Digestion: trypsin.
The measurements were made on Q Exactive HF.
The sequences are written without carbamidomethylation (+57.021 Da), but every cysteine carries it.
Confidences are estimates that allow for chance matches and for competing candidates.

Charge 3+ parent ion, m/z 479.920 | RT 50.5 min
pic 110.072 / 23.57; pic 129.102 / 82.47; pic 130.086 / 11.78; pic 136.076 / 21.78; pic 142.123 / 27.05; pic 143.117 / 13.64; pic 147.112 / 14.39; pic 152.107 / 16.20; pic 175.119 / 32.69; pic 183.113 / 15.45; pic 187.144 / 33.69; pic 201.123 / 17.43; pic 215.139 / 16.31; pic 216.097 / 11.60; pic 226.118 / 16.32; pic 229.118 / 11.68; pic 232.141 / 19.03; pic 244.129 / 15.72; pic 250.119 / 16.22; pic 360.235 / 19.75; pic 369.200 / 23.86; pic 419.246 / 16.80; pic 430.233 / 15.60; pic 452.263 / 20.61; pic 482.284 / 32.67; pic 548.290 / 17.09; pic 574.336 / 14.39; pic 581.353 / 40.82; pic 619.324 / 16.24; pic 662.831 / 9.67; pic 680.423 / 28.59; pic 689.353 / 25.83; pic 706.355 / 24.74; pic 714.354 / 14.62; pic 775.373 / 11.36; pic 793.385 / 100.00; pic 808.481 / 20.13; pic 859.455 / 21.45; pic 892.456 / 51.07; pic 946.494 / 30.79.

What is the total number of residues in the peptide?
14 residues in total.

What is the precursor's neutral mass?
Evaluating 3 × (m/z − 1.00728) gives 1436.738 Da.

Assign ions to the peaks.
- 175.119: y1
- 232.141: y2
- 369.200: y3
- 482.284: y4
- 581.353: y5
- 680.423: y6
- 808.481: y7
- 662.831: y13^2
- 229.118: b2
- 201.123: a2
- 216.097: int(GGT)
- 110.072: imm. H

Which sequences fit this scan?
- LDGGGTEQVVLHGR | 99%

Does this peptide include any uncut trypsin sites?
Zero.

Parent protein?
Tol-Pal system beta propeller repeat protein TolB (tolB, A0AAI8MJC0), residues 304 to 317.

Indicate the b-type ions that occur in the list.
b2.